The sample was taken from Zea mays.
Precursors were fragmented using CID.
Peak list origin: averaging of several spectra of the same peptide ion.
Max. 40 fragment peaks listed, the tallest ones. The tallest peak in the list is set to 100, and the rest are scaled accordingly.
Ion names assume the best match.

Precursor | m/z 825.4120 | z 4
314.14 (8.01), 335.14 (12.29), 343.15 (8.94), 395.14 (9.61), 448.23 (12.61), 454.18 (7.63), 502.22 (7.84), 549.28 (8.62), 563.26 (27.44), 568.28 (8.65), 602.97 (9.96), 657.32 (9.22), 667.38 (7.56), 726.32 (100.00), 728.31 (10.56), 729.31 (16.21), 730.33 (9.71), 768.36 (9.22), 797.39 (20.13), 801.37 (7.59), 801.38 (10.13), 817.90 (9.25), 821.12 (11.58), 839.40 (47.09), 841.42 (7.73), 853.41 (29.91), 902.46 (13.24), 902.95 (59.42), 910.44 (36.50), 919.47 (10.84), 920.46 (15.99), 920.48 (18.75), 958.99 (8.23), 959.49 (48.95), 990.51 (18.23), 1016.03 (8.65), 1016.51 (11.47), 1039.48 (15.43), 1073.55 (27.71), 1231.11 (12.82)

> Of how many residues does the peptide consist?
Residues: 29.

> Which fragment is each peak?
{"y2 +C[Carbamidomethyl]R": 335.14, "y3 +I": 448.23, "y4 +D": 563.26, "y5 +Y": 726.32, "y6 +I": 839.40, "y7 +A": 910.44, "y8 +E": 1039.48, "y13^2": 797.39, "b14^2": 768.36, "b15^2 +V": 817.90, "b16^2 +A": 853.41, "b17^2 +V": 902.95, "b18^2 +L": 959.49, "b19^2 +L": 1016.03, "b20^2 +D": 1073.55, "int LDN": 343.15}

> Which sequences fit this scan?
N[Deamidated]SVLSTHSLLEHTDVAVLLDNEAIYDIC[Carbamidomethyl]R
Chance of being right: 99%

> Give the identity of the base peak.
For m/z 726.32, the assignment is y5: the last 5 residues (YDICR), charge 1+.

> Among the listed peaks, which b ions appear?
b14, b15, b16, b17, b18, b19 and b20.

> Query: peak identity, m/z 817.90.
It is b15^2 at m/z 817.90: the first 15 residues (NSVLSTHSLLEHTDV), charge 2+.